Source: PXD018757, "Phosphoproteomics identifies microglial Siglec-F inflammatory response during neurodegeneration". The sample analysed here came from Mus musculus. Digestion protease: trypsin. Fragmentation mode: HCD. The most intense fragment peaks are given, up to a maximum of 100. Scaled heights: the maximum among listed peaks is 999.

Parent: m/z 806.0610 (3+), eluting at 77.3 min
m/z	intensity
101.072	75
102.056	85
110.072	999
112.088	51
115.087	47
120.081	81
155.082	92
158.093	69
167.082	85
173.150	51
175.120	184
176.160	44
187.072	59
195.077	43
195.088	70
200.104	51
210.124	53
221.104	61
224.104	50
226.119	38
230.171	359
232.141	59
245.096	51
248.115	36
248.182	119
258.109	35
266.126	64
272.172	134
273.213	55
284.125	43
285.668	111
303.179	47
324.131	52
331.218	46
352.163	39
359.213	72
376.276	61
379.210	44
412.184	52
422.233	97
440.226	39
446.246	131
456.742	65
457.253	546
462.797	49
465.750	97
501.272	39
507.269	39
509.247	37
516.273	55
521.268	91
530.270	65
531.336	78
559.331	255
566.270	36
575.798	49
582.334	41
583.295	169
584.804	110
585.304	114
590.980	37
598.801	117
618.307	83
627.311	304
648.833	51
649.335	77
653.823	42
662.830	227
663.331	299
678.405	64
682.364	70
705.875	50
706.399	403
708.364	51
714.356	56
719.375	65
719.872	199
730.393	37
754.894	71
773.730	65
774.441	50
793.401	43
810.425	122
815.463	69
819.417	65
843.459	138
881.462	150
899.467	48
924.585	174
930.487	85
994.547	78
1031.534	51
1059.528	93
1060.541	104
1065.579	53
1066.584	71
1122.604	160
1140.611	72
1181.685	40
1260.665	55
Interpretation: [+229.1629]-ESLFHSEHGALAQVGS[+79.9663]PGAGR, 99%
Modifications: a TMT 6/10/11-plex tag on the N-terminus and phosphorylation on S16; Calculated mass: 2415.1535 Da; Precursor mass error: +3.2 ppm; Bonds covered: 16 of 20; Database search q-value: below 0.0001; Source protein: C2 calcium-dependent domain-containing protein 4C (C2cd4c, Q5HZI2); Protein's organism: Mus musculus; Stretches of unproven order: Q13-S16, P17-G18
Assignments: 101.072 imm. Q, 102.056 imm. E, 110.072 imm. H, 112.088 imm. R-NH3, 120.081 imm. F, 155.082 int. PG, 158.093 y1-NH3, 175.120 y1, 195.088 int. HG, 200.104 int. AQ, 226.119 int. PGA, 230.171 intact tag, 232.141 y2, 266.126 int. HGA, 303.179 y3, 324.131 int. EHG, 331.218 a1, 359.213 b1, 379.210 int. HGAL, 422.233 b5++, 440.226 y5-NH3, 446.246 b2, 456.742 b6-H2O++, 457.253 y5, 465.750 b6++, 521.268 b7-H2O++, 530.270 b7++, 531.336 a3, 559.331 b3, 583.295 y7-H3PO4, 598.801 b8++, 618.307 b9-H2O++, 627.311 b9++, 653.823 b10-H2O++, 662.830 b10++, 663.331 b10++ isotope, 678.405 a4, 682.364 y8-H3PO4, 706.399 b4, 719.375 b11++, 754.894 b12++, 810.425 y9-H3PO4, 815.463 a5, 843.459 b5, 881.462 y10-H3PO4, 930.487 b6, 994.547 y11-H3PO4, 1031.534 a7, 1059.528 b7, 1060.541 b7 isotope, 1065.579 y12-H3PO4, 1122.604 y13-H3PO4